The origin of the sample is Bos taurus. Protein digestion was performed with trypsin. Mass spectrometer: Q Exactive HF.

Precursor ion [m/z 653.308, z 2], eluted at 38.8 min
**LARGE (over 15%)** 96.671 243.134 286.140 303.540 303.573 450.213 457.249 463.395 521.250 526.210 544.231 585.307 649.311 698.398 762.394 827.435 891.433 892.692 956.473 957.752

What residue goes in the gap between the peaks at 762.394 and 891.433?
With a residue mass of 129.043, glutamate (E) matches the gap of 129.039.

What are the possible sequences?
GDLEELQAQM[Oxidation]R
Estimated confidence: 99%

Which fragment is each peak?
243.134 -> int. LE | 286.140 -> b3 | 450.213 -> y3 | 521.250 -> y4 | 526.210 -> b5-H2O | 544.231 -> b5 | 585.307 -> y5-CH4SO | 649.311 -> y5 | 698.398 -> y6-CH4SO | 762.394 -> y6 | 827.435 -> y7-CH4SO | 891.433 -> y7